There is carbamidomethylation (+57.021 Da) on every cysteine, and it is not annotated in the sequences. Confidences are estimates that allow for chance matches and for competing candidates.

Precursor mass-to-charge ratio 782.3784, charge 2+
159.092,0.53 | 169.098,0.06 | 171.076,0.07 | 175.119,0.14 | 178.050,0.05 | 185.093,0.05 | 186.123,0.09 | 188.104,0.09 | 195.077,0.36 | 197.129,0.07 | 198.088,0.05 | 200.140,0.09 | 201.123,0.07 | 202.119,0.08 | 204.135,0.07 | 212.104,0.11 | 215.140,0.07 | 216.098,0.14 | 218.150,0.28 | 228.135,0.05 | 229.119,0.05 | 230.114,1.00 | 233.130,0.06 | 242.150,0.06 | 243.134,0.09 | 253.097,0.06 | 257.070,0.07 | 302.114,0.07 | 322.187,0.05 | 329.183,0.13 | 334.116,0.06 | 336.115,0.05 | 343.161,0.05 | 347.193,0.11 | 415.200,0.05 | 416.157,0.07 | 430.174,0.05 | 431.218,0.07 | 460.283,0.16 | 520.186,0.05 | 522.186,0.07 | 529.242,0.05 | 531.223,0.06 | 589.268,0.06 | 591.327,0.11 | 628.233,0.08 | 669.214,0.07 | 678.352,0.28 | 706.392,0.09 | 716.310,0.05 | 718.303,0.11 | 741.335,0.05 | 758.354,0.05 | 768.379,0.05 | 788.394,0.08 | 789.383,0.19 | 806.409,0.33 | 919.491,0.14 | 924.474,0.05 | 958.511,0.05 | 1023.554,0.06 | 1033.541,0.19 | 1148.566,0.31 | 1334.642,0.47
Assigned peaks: 159.092 is Imm-W | 188.104 is internal QS-CO | 198.088 is internal QS-H2O | 200.140 is y2-H2O | 201.123 is y2-NH3 | 202.119 is a2 | 212.104 is b2-H2O | 215.140 is internal LE-CO | 216.098 is internal QS | 218.150 is y2 | 228.135 is internal NI | 230.114 is b2 | 242.150 is internal IQ | 243.134 is internal LE | 302.114 is internal WD | 329.183 is y3-H2O | 343.161 is internal DNI | 347.193 is y3 | 416.157 is internal WDN | 430.174 is internal QWD | 460.283 is y4 | 529.242 is internal WDNI | 531.223 is b4 | 591.327 is y5 | 628.233 is b5-NH3 | 678.352 is y6 | 741.335 is b6-NH3 | 758.354 is b6 | 788.394 is y7-H2O | 789.383 is y7-NH3 | 806.409 is y7 | 919.491 is y8 | 1033.541 is y9 | 1148.566 is y10 | 1334.642 is y11
Interpretation: TQWDNIQSMLEAK [secure]
PTMs: none; Formula: C67H106N18O23S; Calculated monoisotopic mass: 1562.7399 Da; Measured neutral mass: 1562.742 Da; Stretches of unproven order: T1-Q2, A12-K13

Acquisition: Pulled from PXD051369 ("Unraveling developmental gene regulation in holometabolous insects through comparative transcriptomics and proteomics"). The biological source of the sample is Bombyx mori. The sample: material: whole animal; time: egg, freshly laid (white); stage: egg. Proteins were subjected to digestion with trypsin. Fragmentation was carried out by HCD, with Orbitrap Exploris 480 as the instrument.